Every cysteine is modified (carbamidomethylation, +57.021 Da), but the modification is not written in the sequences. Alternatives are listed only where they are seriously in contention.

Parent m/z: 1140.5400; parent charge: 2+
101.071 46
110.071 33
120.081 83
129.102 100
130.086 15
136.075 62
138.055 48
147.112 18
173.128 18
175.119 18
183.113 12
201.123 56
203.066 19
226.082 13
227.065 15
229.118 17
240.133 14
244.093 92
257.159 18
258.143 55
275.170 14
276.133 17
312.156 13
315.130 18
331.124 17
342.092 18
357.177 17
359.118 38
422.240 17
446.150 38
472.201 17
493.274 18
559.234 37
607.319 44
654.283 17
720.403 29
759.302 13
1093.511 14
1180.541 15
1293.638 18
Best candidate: LSDQDLDQALSDEELNAFQK isolated at M+1
Posterior probability: 90%
Mods: none
Formula: C96H151N25O39
Monoisotopic mass: 2278.0601 Da
Explained intensity: 65%
Bond coverage: 11 of 19
What each peak is:
101.071 46 imm. Q
110.071 33 none
120.081 83 imm. F
129.102 100 y1-H2O
130.086 15 y1-NH3
136.075 62 none
138.055 48 none
147.112 18 y1
173.128 18 a2
175.119 18 none
183.113 12 b2-H2O
201.123 56 b2
203.066 19 none
226.082 13 none
227.065 15 none
229.118 17 none
240.133 14 none
244.093 92 none
257.159 18 y2-H2O
258.143 55 y2-NH3
275.170 14 y2
276.133 17 none
312.156 13 none
315.130 18 internal-DQA
331.124 17 internal-SDQ
342.092 18 none
357.177 17 internal-QDL
359.118 38 internal-DQD
422.240 17 y3
446.150 38 internal-SDQD
472.201 17 internal-DQDL
493.274 18 y4
559.234 37 b5
607.319 44 y5
654.283 17 none
720.403 29 y6
759.302 13 none
1093.511 14 y9
1180.541 15 y10
1293.638 18 y11

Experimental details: Sample source (organism): Homo sapiens. Protease for the digest: trypsin. Frag. method: HCD.